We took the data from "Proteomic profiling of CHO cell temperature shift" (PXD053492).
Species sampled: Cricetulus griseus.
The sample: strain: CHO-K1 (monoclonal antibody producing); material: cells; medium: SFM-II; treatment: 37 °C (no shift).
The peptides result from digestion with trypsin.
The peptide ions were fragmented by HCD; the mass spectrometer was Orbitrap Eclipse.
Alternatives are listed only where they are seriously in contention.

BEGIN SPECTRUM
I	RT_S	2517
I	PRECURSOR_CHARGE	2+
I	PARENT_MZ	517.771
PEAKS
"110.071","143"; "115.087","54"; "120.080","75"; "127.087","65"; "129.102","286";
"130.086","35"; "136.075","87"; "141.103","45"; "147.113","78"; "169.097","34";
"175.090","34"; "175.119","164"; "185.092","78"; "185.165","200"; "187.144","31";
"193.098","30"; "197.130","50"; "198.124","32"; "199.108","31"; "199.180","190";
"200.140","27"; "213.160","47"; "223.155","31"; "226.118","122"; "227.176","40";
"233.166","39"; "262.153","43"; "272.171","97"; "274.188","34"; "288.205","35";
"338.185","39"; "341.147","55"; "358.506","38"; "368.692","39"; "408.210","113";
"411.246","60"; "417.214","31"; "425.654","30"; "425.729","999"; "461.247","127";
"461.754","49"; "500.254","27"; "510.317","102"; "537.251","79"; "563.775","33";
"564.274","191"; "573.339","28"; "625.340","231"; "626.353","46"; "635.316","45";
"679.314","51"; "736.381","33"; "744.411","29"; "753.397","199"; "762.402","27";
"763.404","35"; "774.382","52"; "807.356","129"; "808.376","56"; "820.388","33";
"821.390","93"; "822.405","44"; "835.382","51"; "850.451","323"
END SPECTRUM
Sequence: (ac)-AAPQDVHVR (99%)
PTMs: acetylation on the N-terminus
Elemental formula: C44H71N15O14
Intensity explained: 49%
Backbone bonds with an ion: 8 of 8
From protein: BCL2/adenovirus E1B interacting protein 1 (Bnip1, G3H9Q4)
Residues: 2-10
Species: Cricetulus griseus
Precursor neutral mass: 1033.527 Da
Residues whose order the peaks leave open: none
Interpreted peaks: 425.729 -> y7²⁺, 850.451 -> y7, 625.340 -> y5, 753.397 -> y6, 175.119 -> y1, 110.071 -> Imm-H, 461.247 -> y8²⁺, 226.118 -> int PQ, 510.317 -> y4, 185.092 -> b2, 411.246 -> y3, 341.147 -> int PQD, 141.103 -> int AP-CO, 368.692 -> y6-NH3²⁺, 274.188 -> y2, 169.097 -> int AP, 198.124 -> int PQ-CO, 417.214 -> y7-NH3²⁺